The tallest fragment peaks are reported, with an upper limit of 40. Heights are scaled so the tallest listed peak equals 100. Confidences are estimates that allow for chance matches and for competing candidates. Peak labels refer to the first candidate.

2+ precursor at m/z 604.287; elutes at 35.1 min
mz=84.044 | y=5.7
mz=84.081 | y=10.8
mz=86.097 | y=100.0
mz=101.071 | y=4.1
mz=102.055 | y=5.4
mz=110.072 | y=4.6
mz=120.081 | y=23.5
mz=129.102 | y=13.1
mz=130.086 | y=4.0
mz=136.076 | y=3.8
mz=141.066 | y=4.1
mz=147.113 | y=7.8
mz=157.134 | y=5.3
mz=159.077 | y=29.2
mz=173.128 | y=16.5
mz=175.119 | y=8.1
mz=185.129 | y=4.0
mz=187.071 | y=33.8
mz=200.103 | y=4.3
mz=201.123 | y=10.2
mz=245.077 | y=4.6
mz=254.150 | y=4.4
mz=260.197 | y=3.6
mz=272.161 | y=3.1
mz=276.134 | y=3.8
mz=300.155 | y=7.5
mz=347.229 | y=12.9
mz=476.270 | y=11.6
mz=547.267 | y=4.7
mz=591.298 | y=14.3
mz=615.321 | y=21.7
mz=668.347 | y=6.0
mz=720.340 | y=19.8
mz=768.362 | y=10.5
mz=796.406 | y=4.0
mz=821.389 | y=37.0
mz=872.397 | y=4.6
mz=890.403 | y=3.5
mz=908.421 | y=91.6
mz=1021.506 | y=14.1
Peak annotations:
147.113	y1
260.197	y2
347.229	y3
476.270	y4
591.298	y5
720.340	y6
821.389	y7
908.421	y8
1021.506	y9
187.071	b2
300.155	b3
129.102	y1-H2O
130.086	y1-NH3
890.403	y8-H2O
159.077	a2
272.161	a3
157.134	int. AL-CO
173.128	int. LS-CO
185.129	int. AL
201.123	int. LS
245.077	int. ED
84.044	Imm-E-H2O
84.081	Imm-K-NH3
86.097	Imm-L/I
102.055	Imm-E
Peptide: DALSTEDESLK
ID confidence: near certain, 99%
PTMs: none
Monoisotopic mass: 1206.5616 Da
Residues whose order the peaks leave open: D1-A2

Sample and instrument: The sample was prepared from Schistosoma mansoni. Protease: trypsin.